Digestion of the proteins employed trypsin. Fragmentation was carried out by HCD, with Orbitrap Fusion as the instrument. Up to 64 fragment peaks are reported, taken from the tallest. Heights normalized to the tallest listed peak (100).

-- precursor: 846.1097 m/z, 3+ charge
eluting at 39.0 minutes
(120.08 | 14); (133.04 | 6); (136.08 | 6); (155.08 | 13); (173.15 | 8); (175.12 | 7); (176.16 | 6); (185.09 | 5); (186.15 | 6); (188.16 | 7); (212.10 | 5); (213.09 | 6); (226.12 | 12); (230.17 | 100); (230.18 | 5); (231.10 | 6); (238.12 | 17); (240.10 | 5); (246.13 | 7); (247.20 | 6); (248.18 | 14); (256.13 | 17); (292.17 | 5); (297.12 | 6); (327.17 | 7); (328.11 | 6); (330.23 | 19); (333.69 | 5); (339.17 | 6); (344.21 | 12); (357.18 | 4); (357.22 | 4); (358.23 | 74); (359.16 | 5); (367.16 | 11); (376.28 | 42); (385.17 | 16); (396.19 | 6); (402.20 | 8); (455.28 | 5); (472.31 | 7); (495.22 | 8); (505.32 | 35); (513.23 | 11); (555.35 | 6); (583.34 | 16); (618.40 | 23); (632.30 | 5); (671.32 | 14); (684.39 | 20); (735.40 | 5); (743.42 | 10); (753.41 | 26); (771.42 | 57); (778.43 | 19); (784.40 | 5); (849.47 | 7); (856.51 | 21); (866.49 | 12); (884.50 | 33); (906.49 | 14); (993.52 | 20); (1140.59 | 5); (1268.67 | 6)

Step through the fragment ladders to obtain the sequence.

The precursor m/z of 846.1097 at charge 3+ translates to a neutral mass of 2535.307 Da.

y series (read from the C-terminus; start 19.018, water plus a proton):
y1 376.28: +357.26 = K(+229.16)
y2 505.32: +129.04 = E
y3 618.40: +113.08 = L/I
y4 778.43: +160.03 = C(+57.02)
y5 849.47: +71.04 = A
y6 906.49: +57.02 = G
y7 993.52: +87.03 = S
y8 1140.59: +147.07 = F
Final y -> MH+: 1395.72 = a stretch that the mass alone does not identify

b series from the N-terminal end, starting value H+ (1.007):
b1 358.23: +357.22 = Q with the terminal +229.16
b2 455.28: +97.05 = P
b3 583.34: +128.06 = Q
b4 684.39: +101.05 = T
b5 771.42: +87.03 = S
b6 884.50: +113.08 = L/I
b? 1268.67: +384.17 = a stretch that the mass alone does not identify

From b 1268.67, y 1140.59 and the neutral mass: 128.06 = Q

Reading, N- to C-terminus: [+229.1629]-QPQTSL(384.17 Da)QFSGAC[+57.0215]LEK[+229.1629] (unresolved stretches are given as masses). Leu and Ile weigh the same, so both are written L.

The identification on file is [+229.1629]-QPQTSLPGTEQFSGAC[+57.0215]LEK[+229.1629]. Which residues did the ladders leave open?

- PGTE: calculated 384.164, observed 384.17
The peptide's calculated mass is 2535.304 Da.

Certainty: 99%
Annotated peaks:
* 120.08 = imm F
* 133.04 = imm C(cam)
* 155.08 = internal-PG
* 213.09 = internal-TE-18
* 226.12 = internal-PQ
* 230.17 = whole tag
* 231.10 = internal-TE
* 238.12 = internal-PGT-18
* 256.13 = internal-PGT
* 327.17 = internal-PQT
* 330.23 = a1
* 358.23 = b1
* 359.16 = internal-TEQ
* 376.28 = y1
* 385.17 = internal-PGTE
* 455.28 = b2
* 505.32 = y2
* 513.23 = internal-PGTEQ
* 555.35 = a3
* 583.34 = b3
* 618.40 = y3
* 684.39 = b4
* 743.42 = a5
* 753.41 = b5-18
* 771.42 = b5
* 778.43 = y4
* 849.47 = y5
* 856.51 = a6
* 866.49 = b6-18
* 884.50 = b6
* 906.49 = y6
* 993.52 = y7
* 1140.59 = y8
* 1268.67 = b10